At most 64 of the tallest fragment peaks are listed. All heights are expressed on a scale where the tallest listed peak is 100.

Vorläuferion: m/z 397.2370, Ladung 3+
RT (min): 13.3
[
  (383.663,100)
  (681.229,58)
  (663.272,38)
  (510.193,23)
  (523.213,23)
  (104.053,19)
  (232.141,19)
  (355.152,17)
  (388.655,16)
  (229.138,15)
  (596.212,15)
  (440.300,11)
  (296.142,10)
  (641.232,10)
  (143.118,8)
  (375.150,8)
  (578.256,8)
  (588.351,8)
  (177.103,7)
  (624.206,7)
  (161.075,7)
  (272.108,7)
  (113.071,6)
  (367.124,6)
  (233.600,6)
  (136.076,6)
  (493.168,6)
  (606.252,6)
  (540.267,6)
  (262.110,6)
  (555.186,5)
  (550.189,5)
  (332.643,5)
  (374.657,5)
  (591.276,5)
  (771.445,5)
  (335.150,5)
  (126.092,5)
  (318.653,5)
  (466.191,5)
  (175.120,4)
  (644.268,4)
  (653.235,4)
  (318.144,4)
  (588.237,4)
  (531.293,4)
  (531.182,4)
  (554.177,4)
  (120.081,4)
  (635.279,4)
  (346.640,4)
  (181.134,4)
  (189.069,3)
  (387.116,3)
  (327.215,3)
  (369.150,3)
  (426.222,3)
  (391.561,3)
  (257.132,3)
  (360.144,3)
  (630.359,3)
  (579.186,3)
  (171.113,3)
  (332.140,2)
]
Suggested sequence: RGILPLNHNR, 65%; or RGLLPLNHNR, 25%
I/L variants: identical fragment masses.
Measured neutral mass: 1188.689 Da
Ions assigned, taking the likeliest candidate: 175.120 y1+, 426.222 y3+, 540.267 y4+, 327.215 b3+, 440.300 b4+, 391.561 precursor-NH3+++

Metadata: Source species: Desulfofundulus sp. TPOSR. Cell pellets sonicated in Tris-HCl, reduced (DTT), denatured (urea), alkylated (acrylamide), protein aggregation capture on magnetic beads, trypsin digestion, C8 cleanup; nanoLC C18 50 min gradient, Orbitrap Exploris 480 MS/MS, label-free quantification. The sample: strain: TPOSR (DSM 110707); genome: GCF_011393055.1; material: cells; treatment: lactate (20 mM) as electron donor; time: mid-exponential phase. The protease here was trypsin. Instrument used: Orbitrap Exploris 480. Fragmentation used: HCD.